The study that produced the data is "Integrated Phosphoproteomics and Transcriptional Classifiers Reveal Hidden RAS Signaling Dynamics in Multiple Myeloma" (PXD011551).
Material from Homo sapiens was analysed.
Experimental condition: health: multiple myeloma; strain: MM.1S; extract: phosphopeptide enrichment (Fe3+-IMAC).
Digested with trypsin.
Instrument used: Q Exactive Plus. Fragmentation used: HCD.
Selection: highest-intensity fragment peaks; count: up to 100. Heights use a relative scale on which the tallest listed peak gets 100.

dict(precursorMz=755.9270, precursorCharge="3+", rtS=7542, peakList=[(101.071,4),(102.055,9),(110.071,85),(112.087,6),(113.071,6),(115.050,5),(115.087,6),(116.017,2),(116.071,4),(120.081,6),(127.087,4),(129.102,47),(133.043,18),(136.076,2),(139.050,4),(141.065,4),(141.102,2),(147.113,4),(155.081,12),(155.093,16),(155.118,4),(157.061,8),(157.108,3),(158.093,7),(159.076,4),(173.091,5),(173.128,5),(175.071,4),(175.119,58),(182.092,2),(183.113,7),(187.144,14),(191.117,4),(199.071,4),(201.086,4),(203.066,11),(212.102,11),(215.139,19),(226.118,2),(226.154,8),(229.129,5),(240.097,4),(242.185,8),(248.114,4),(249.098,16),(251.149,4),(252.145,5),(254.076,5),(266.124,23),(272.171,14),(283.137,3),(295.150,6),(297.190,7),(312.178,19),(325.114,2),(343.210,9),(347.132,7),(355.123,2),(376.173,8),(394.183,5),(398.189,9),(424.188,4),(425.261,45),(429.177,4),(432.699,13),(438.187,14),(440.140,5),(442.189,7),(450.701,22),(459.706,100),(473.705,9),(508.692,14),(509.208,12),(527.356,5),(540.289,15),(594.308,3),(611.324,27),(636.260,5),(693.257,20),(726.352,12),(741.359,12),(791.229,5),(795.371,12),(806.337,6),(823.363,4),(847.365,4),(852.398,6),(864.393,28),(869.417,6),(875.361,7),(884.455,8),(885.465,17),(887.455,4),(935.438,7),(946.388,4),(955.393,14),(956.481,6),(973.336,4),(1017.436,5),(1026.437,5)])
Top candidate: HQQDS(ph)DLS(ph)AAC(cam)S(ph)DADLHR
Confidence: almost certain, 98%
Modifications: phosphorylation on S5, phosphorylation on S8, carbamidomethylation on C11 and phosphorylation on S12 | Share of listed intensity explained: 40% | Bond coverage: 10 of 17 | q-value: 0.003 | Precursor neutral mass: 2264.759 Da | Residues whose order the peaks leave open: H1-Q2, S5-D6, L7-S12
Ion assignments: {"110.071": "Imm-H", "175.119": "y1+", "425.261": "y3+", "611.324": "y5+", "266.124": "b2+", "693.257": "b6-H3PO4+", "312.178": "y2+", "133.043": "Imm-C(cam)", "249.098": "b2-NH3+", "540.289": "y4+", "795.371": "y7-H3PO4+", "509.208": "b4+", "726.352": "y6+", "398.189": "y7-H3PO4++", "376.173": "b3-H2O+", "158.093": "y1-NH3+", "347.132": "b6-H3PO4++", "112.087": "Imm-R-NH3", "806.337": "b7-H3PO4+", "295.150": "y2-NH3+", "1026.437": "y9-H3PO4+", "791.229": "b6+", "394.183": "b3+", "101.071": "Imm-Q", "973.336": "b8-H3PO4+", "248.114": "b2-H2O+", "157.108": "y1-H2O+"}